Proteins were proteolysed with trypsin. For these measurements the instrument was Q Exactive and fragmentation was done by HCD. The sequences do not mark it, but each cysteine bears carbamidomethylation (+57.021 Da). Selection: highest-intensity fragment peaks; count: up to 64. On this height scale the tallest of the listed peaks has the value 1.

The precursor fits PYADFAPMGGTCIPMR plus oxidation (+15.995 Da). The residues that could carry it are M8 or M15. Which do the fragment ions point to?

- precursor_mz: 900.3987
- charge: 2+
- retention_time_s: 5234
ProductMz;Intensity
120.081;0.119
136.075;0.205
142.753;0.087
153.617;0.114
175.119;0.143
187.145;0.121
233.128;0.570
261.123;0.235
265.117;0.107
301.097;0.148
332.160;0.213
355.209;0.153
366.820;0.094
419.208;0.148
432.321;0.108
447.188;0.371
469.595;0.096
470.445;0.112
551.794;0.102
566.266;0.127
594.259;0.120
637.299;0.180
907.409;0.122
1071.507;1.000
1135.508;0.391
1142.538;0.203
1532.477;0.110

Modification at M15 explains y3 at 419.208 and y8 at 907.409; modification at M8 does not. Result: site M15, PYADFAPMGGTCIPM[+15.9949]R.

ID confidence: 99%
Identified fragments: y1 +R = 175.119, y3 +PM[+15.9949] = 419.208, y8 = 907.409, y10 +PM = 1135.508, b2 +PY = 261.123, b3 +A = 332.160, b4 +D = 447.188, b5 +F = 594.259, y3-CH4SO = 355.209, y10-CH4SO = 1071.507, y11-CH4SO = 1142.538, a2 = 233.128, F immonium = 120.081, Y immonium = 136.075